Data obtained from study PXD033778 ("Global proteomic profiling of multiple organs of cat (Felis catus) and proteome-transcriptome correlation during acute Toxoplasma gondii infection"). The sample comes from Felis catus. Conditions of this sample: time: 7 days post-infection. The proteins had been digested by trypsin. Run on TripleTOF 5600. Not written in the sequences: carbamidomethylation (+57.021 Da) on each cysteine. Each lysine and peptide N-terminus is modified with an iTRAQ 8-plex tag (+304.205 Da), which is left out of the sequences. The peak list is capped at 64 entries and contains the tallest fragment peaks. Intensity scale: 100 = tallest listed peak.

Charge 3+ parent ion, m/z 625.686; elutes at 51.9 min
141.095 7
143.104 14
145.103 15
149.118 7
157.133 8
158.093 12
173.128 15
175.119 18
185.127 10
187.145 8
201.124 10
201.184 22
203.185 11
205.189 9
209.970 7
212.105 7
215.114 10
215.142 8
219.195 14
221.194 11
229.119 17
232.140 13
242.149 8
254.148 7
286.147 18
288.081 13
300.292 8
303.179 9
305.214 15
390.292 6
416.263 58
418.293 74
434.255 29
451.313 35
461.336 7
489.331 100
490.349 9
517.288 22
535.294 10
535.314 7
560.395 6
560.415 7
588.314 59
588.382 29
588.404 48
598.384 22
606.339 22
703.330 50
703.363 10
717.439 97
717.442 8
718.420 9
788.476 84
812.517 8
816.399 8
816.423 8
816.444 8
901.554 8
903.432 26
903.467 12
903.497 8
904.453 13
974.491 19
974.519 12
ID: LAVEALASLDGDLAGR, probability 0.99
Mods: only the fixed ones | Explained intensity: 57% | Bonds covered: 14 of 15 | Order taken from the database: G11-D12
Peak identities:
b2: 489.33
b5: 788.48
b1: 418.29
y6: 588.31
y4: 416.26
y7: 703.33
b3: 588.40
y10: 974.49
y3-NH3: 286.15
y1: 175.12
int VE: 229.12
int SL-CO: 173.13
whole tag: 305.21
int DGD: 288.08
y2: 232.14
y9: 903.47
y1-NH3: 158.09
y11-H2O++: 535.29
int AL: 185.13
int SL: 201.12
y2-NH3: 215.11
y3: 303.18
b6: 901.55
int LAG: 242.15
int AL-CO: 157.13
b4: 717.44
y8: 816.42
a2: 461.34
a3: 560.42